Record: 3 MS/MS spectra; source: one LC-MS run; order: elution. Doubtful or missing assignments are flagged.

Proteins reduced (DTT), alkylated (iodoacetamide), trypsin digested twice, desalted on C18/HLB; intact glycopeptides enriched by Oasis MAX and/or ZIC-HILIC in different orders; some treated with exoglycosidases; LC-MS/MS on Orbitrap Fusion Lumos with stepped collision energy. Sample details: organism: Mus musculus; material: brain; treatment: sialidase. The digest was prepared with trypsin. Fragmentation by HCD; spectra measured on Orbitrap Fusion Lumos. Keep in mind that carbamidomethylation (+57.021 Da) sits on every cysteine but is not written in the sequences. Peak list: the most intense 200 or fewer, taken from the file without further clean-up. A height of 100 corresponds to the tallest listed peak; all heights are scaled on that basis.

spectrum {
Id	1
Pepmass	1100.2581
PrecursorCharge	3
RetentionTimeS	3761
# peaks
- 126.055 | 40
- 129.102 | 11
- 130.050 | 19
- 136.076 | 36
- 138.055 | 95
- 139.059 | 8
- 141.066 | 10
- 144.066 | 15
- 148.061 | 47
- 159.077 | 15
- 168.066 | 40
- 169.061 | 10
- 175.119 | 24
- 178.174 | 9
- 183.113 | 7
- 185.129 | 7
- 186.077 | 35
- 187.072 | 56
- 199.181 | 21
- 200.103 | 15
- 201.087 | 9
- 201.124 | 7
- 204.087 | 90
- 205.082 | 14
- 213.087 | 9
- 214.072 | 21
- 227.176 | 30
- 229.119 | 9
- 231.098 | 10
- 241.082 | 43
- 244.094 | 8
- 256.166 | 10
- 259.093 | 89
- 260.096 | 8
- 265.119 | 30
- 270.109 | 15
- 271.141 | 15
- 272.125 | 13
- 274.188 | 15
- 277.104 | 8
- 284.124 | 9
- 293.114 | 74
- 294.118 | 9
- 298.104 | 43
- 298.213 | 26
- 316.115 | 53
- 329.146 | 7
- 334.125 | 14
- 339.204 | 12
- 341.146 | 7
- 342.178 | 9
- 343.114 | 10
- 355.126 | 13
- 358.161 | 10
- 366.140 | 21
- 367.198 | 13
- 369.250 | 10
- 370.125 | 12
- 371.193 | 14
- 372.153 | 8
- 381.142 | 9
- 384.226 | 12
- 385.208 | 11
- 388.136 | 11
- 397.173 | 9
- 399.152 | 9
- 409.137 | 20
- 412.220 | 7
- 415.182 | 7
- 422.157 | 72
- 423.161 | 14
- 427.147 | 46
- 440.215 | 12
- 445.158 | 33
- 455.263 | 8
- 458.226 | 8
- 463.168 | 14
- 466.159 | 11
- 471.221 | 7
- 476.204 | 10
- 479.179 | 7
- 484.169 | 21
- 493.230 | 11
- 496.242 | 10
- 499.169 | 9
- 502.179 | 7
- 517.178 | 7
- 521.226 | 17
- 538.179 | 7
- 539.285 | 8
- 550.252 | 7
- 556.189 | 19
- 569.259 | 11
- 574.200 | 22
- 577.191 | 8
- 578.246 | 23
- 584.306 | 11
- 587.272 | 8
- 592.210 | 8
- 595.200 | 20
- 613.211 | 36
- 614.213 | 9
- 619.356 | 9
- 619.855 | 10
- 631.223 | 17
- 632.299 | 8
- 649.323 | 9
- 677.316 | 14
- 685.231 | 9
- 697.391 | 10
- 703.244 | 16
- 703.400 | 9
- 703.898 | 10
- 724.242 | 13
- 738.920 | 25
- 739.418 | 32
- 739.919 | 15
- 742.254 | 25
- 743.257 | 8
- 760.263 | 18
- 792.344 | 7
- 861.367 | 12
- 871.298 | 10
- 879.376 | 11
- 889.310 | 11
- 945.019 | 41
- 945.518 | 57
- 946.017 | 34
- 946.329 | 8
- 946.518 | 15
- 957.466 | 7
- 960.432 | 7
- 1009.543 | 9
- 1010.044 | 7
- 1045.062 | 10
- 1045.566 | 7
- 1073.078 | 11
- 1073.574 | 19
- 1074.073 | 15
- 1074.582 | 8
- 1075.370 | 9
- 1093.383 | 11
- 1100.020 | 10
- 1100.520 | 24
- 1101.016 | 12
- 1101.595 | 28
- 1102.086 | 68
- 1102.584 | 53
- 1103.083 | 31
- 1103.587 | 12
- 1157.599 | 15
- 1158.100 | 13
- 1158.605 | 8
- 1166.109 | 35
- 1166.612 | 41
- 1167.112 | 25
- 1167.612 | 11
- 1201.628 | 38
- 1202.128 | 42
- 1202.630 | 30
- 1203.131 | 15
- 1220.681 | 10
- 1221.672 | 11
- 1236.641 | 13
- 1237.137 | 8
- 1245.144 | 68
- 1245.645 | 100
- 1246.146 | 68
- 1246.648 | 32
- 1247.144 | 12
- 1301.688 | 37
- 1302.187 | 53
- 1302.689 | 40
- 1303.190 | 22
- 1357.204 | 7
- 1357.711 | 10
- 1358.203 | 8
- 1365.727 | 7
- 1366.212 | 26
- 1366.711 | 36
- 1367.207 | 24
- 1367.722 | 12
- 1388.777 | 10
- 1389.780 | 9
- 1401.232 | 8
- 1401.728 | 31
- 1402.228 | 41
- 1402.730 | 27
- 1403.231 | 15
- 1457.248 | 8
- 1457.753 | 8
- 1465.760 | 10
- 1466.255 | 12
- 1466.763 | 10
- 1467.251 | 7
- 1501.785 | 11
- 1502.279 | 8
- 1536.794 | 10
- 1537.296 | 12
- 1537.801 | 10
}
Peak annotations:
y1 175.119
a2 199.181
b2 227.176
int(LAA) 256.166
int(AAQ) 271.141
b3 298.213
int(QAQ(deam)) 329.146
int(AAQA) 342.178
b4 369.250
int(PTAT) 371.193
int(LAAQ) 384.226
int(QPSV) 412.220
y11++ 619.855
b7 697.391
y13++ 703.898
y14++ 739.418
y14++ M+1 739.919
y18++ 945.518
y18++ M+1 946.017
y18++ M+2 946.518
y19++ 1009.543
y19++ M+1 1010.044
y20++ 1045.062
y20++ M+1 1045.566
y21++ 1073.574
y21++ M+1 1074.073
y21++ M+2 1074.582
y22++ 1102.086
y22++ M+1 1102.584
y22++ M+2 1103.083
y22++ M+3 1103.587
y23-NH3++ 1157.599
y23-NH3++ M+1 1158.100
y23-NH3++ M+2 1158.605
y23++ 1166.109
y23++ M+1 1166.612
y23++ M+2 1167.112
y23++ M+3 1167.612
y24++ 1201.628
y24++ M+1 1202.128
y24++ M+2 1202.630
y24++ M+3 1203.131
y11-H2O 1220.681
y11-NH3 1221.672
y25-NH3++ 1236.641
y25-NH3++ M+1 1237.137
y25++ 1245.144
y25++ M+1 1245.645
y25++ M+2 1246.146
y25++ M+3 1246.648
y26++ 1301.688
y26++ M+1 1302.187
y26++ M+2 1302.689
y26++ M+3 1303.190
y27-H2O++ 1357.204
y27-H2O++ M+1 1357.711
y27-H2O++ M+2 1358.203
y27++ 1366.212
y27++ M+1 1366.711
y27++ M+2 1367.207
y13-H2O 1388.777
y13-H2O M+1 1389.780
y28++ 1401.728
y28++ M+1 1402.228
y28++ M+2 1402.730
y28++ M+3 1403.231
y29-NH3++ 1457.248
y29-NH3++ M+1 1457.753
y29++ 1465.760
y29++ M+1 1466.255
y29++ M+2 1466.763
y31++ 1536.794
y31++ M+1 1537.296
y31++ M+2 1537.801
Possible sequences:
1) ILAAQAQ(deam)LSAQGGAQPSVEAPAPPRPTATQ(deam)LTR | favoured, 75%
2) ILAAQAQ(deam)LSAQGGAQ(deam)PSVEAPAPPRPTATQLTR | outside chance, 25%
The doubt is over which residue is modified.
Protein match: Mitochondrial glutamate carrier 1 (Slc25a22, Q9D6M3)

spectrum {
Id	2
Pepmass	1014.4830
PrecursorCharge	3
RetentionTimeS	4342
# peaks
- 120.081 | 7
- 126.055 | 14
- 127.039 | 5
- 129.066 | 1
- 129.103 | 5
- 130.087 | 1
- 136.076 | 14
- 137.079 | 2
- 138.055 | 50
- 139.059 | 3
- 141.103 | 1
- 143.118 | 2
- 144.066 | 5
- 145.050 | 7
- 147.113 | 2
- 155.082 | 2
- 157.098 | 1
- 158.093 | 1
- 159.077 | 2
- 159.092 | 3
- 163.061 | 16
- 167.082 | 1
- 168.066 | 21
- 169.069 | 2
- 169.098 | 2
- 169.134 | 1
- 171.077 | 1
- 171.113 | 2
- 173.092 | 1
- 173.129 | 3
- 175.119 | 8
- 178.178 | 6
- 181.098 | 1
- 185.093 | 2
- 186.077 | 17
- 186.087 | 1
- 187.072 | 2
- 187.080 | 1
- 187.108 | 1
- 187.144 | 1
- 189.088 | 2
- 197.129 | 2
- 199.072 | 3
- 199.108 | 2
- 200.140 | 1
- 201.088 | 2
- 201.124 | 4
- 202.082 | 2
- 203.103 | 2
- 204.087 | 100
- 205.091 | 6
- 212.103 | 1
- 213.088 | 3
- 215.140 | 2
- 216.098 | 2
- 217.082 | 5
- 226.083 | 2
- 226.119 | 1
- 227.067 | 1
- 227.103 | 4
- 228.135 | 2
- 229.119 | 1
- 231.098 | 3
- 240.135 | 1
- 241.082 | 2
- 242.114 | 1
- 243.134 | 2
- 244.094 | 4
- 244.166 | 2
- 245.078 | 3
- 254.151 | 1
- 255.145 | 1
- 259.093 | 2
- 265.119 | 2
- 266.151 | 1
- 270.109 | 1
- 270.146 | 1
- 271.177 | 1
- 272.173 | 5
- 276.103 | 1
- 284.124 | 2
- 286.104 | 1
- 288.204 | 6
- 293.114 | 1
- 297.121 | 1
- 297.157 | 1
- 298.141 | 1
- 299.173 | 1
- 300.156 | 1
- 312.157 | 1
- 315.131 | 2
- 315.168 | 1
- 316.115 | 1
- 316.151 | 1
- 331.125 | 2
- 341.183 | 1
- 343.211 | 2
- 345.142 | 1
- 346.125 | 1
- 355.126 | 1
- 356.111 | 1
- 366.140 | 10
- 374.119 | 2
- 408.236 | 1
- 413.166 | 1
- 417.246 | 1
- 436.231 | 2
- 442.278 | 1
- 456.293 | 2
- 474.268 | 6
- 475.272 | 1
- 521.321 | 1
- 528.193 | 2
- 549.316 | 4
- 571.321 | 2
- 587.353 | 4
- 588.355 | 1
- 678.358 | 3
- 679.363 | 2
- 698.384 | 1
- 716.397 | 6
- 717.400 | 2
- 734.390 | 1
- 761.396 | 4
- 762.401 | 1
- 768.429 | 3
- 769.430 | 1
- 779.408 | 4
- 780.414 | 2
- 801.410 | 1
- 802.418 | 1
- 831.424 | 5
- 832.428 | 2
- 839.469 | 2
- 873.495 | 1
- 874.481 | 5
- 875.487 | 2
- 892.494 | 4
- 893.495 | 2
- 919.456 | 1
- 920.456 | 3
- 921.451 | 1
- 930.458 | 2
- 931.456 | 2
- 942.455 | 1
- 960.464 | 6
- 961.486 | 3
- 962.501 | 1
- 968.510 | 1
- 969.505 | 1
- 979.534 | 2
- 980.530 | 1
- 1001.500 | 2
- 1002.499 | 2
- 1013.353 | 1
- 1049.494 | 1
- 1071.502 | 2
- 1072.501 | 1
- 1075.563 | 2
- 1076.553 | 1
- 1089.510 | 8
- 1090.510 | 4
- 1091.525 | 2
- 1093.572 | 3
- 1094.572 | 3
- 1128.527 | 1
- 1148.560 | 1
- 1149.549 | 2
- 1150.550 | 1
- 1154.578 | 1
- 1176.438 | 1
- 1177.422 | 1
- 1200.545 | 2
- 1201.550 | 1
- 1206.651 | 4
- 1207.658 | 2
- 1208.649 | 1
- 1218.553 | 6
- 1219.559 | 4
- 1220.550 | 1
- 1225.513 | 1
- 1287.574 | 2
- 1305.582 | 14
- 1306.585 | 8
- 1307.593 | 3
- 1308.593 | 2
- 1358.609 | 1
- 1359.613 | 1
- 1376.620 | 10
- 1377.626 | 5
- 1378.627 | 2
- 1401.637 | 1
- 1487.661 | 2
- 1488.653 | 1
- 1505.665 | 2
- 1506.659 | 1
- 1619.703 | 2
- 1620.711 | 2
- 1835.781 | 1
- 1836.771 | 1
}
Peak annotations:
a2 143.118
y1-NH3 158.093
b2 171.113
y1 175.119
a3 271.177
y2 288.204
int(ISN-H2O) 297.157
b3 299.173
int(ELG) 300.156
int(NQ(deam)A) 315.131
int(ISN) 315.168
int(SEN) 331.125
int(SEE) 346.125
int(EED-H2O) 356.111
int(EED) 374.119
a4 408.236
y3 417.246
b4 436.231
y4 474.268
y4 M+1 475.272
a5 521.321
b5 549.316
y5 587.353
y5 M+1 588.355
b6 678.358
b6 M+1 679.363
y6-H2O 698.384
y6 716.397
y6 M+1 717.400
b7-H2O 761.396
b7-H2O M+1 762.401
b7 779.408
b7 M+1 780.414
y7 831.424
y7 M+1 832.428
b8-H2O 874.481
b8-H2O M+1 875.487
b8 892.494
b8 M+1 893.495
y8-H2O 942.455
y8 960.464
y9-H2O 1071.502
y9-H2O M+1 1072.501
b10-H2O 1075.563
y9 1089.510
y9 M+1 1090.510
b10 1093.572
b10 M+1 1094.572
y10-H2O 1200.545
y10-H2O M+1 1201.550
b11 1206.651
b11 M+1 1207.658
y10 1218.553
y10 M+1 1219.559
y11-H2O 1287.574
y11 1305.582
y11 M+1 1306.585
y11 M+2 1307.593
y11 M+3 1308.593
y12-H2O 1358.609
y12-H2O M+1 1359.613
y12 1376.620
y12 M+1 1377.626
y12 M+2 1378.627
y13-H2O 1487.661
y13-H2O M+1 1488.653
y13 1505.665
y13 M+1 1506.659
y14 1619.703
y14 M+1 1620.711
y16 1835.781
y16 M+1 1836.771
Possible sequences:
1) AVQHLQ(deam)TISNLSENQ(deam)ASEEEDELGELR | probable, 85%
2) AVQHLQ(deam)TISNLSEN(deam)QASEEEDELGELR | outside chance, 10%
The doubt is over which residue is modified.
Explained intensity: 31%
Protein match: Protein phosphatase 1 regulatory subunit 1B (Ppp1r1b, Q60829)

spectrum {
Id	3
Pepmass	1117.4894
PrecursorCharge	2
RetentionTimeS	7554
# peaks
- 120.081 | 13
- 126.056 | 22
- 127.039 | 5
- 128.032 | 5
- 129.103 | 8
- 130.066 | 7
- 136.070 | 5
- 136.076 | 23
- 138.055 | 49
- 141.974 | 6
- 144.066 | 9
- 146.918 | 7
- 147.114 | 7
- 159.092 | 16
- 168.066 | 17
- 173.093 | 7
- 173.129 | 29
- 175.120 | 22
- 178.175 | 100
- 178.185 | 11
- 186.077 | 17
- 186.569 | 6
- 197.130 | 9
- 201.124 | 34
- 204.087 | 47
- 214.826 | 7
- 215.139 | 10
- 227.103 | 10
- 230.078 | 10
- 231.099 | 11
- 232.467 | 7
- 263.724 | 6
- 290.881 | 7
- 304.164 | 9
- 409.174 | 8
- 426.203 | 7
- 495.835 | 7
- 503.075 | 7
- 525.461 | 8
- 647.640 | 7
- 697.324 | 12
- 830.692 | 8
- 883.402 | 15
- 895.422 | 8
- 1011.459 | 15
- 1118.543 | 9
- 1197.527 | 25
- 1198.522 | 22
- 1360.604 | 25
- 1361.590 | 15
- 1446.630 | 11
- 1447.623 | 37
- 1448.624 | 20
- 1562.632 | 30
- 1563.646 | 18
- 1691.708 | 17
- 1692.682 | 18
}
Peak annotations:
Y immonium 136.076
W immonium 159.092
a2 173.129
y1 175.120
b2 201.124
y2 304.164
y5 697.324
y6 883.402
y7 1011.459
y9 1197.527
y9 M+1 1198.522
y10 1360.604
y11 1447.623
y11 M+1 1448.624
y12 1562.632
y12 M+1 1563.646
y13 1691.708
Possible sequences:
1) TVNDLEDSYGQ(deam)QWTYEQ(deam)R | probable, 95%
Explained intensity: 41%